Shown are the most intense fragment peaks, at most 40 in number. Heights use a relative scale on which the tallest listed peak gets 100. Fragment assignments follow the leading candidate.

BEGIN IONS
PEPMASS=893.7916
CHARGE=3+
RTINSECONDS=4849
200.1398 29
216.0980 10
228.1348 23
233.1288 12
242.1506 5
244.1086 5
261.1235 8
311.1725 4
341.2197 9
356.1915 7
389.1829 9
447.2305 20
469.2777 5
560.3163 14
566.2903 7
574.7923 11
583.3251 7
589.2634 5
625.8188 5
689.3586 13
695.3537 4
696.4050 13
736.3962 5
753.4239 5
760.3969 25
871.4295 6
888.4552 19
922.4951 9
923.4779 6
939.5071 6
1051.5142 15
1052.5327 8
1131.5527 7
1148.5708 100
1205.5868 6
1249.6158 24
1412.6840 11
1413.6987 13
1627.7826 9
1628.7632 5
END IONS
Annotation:
ion	m/z
y4+	447.23
y5+	560.32
y6+	689.36
y7+	760.40
y8+	888.46
y9+	1051.51
y10+	1148.57
y10++	574.79
y11+	1249.62
y12+	1412.68
y14+	1627.78
b2+	228.13
b3+	341.22
b4+	469.28
b5+	583.33
b6+	696.41
b7+	753.42
b8+	939.51
y8-NH3+	871.43
y10-NH3+	1131.55
b5-NH3+	566.29
b7-NH3+	736.40
a2+	200.14
SQ internal	216.10
PY-CO internal	233.13
LQ internal	242.15
GW internal	244.11
PY internal	261.12
LQN internal	356.19
PYQ internal	389.18
PYQAE internal	589.26
y12+ 13C	1413.70
Candidate peptides: {"NILQNIGWISQYTPYQAEISQGR": "almost certain"}
Modified residues: none; Elemental formula: C120H183N33O37; Calculated monoisotopic mass: 2678.3453 Da; Precursor mass error: +2.9 ppm; Precursor neutral mass: 2678.353 Da

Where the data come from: Proteins were subjected to digestion with trypsin. Fragment ions were generated by HCD.